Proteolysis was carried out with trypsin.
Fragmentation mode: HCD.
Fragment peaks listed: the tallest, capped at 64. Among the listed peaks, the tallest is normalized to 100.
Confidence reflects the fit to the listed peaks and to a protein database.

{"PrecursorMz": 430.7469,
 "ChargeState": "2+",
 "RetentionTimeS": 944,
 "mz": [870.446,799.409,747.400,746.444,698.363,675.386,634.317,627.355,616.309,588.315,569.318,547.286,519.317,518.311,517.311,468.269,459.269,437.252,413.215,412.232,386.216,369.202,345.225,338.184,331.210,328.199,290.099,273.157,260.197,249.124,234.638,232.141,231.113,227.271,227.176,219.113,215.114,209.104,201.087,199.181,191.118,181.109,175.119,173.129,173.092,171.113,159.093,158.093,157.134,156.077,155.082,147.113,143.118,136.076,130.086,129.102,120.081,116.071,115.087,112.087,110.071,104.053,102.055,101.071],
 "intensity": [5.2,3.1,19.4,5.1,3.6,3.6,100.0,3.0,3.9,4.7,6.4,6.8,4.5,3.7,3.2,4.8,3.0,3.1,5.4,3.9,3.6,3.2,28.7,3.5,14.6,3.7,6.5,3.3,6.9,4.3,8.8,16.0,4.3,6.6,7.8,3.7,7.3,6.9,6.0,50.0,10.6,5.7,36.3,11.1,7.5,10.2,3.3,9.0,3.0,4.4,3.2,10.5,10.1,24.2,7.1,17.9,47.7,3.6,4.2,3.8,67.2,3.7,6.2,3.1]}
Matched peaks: 175.12 [y1], 232.14 [y2], 345.23 [y3], 547.29 [y5], 634.32 [y6], 747.40 [y7], 227.18 [b2], 158.09 [y1-NH3], 215.11 [y2-NH3], 328.20 [y3-NH3], 616.31 [y6-H2O], 199.18 [a2], 143.12 [int. LG-CO], 171.11 [int. LG], 290.10 [int. SSD], 112.09 [Imm-R-NH3]
Best match: IISSDLGR - 0.99
Modifications: none
Molecular formula: C36H65N11O13
Calculated monoisotopic mass: 859.4763 Da
Precursor error: +3.4 ppm
Explained intensity: 45%
Cleavages seen: 6 of 7
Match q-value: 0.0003
Observed mass: 859.479 Da
Specificity: one end was not made by the enzyme